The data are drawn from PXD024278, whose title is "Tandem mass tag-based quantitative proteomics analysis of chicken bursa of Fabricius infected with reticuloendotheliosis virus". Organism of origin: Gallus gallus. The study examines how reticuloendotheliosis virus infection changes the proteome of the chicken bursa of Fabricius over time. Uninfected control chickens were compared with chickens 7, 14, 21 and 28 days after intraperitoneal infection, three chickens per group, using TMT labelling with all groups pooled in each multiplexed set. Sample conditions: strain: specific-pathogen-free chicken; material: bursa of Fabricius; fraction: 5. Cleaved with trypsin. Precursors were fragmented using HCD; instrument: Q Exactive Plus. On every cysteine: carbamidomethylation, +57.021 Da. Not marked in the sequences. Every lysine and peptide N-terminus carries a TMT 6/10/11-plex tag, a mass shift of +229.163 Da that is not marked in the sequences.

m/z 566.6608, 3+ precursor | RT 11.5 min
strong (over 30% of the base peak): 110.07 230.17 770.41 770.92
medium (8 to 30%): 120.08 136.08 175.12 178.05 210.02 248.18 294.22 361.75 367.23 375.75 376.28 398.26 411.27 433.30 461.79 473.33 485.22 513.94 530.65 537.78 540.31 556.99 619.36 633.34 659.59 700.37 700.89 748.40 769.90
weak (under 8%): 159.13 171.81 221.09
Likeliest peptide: KYAEEGEGK [99%]
Mods: only the fixed ones
Mass error: +0.1 ppm
Explained intensity: 33%
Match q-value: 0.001
From protein: Chromodomain helicase DNA binding protein 9 (CHD9, A0A8V0ZM70)
Organism: Gallus gallus
Residues the ladder does not order: G6-E7
Matched peaks:
376.28,y1
433.30,y2
619.36,y4
748.40,y5
294.22,b1(2+)
375.75,b2(2+)
411.27,b3(2+)
540.31,b5(2+)
633.34,b7(2+)
367.23,b2-NH3(2+)
136.08,imm(Y)
230.17,cleaved tag